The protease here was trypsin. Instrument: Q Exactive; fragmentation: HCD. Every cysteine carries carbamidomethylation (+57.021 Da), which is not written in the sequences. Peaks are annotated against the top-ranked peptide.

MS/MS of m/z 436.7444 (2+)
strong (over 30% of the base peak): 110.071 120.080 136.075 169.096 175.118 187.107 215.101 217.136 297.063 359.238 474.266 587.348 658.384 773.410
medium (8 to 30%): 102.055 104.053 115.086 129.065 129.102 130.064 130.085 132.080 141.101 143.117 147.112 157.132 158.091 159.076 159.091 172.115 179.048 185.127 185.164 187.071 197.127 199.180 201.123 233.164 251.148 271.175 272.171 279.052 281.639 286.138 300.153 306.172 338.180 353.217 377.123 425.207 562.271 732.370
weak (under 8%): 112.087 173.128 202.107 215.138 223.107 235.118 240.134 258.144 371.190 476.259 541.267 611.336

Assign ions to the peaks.
y1 +R (175.118), y3 +AL (359.238), y4 +D (474.266), y5 +L (587.348), y6 +A (658.384), y7 +D (773.410), b2 +VD (215.101), b3 +A (286.138), y1-17 (158.091), y2-17 (271.175), a2 (187.107), a3 (258.144), internal AL-28 (157.132), internal DA-28 (159.076), internal AL (185.127), internal DA (187.071), internal DAL (300.153), internal ALDA (371.190), immonium R-17 (112.087)

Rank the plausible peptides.
VDALDALR
Conf.: 0.99

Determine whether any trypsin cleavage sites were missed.
The peptide contains none.